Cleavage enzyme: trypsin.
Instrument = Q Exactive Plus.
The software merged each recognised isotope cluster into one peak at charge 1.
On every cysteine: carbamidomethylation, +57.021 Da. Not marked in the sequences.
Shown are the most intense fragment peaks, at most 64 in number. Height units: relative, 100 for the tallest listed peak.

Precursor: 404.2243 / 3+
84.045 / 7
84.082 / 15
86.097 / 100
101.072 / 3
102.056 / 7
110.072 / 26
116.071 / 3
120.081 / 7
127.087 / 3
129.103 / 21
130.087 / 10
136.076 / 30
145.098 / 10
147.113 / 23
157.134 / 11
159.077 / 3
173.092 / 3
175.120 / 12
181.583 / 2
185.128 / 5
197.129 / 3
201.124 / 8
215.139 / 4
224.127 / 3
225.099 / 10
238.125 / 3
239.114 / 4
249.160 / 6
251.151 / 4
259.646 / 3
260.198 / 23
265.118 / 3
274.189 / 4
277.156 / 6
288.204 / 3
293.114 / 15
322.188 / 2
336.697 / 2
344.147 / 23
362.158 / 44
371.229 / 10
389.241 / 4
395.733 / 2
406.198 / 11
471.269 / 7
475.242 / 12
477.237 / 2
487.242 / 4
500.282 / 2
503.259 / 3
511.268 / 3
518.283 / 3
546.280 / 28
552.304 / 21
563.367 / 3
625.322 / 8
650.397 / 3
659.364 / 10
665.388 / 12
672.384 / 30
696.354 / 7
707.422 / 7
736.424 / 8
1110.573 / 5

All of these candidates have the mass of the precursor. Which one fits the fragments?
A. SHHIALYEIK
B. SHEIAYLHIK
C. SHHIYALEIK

A, that is, SHHIALYEIK.

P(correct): 99%
Explained peaks: imm E-H2O (84.045) | imm K-NH3 (84.082) | imm L/I (86.097) | imm E (102.056) | imm H (110.072) | y1-H2O (129.103) | y1-NH3 (130.087) | imm Y (136.076) | y1 (147.113) | IA-CO internal (157.134) | b3^2 (181.583) | IA internal (185.128) | b2 (225.099) | b4^2 (238.125) | LY-CO internal (249.160) | HI internal (251.151) | y2 (260.198) | YE-CO internal (265.118) | LY internal (277.156) | YE internal (293.114) | HIA internal (322.188) | b3-H2O (344.147) | b3 (362.158) | y3-H2O (371.229) | y3 (389.241) | LYE internal (406.198) | b4 (475.242) | ALYE internal (477.237) | a5 (518.283) | b5 (546.280) | y4 (552.304) | b6 (659.364) | y5 (665.388) | y6 (736.424)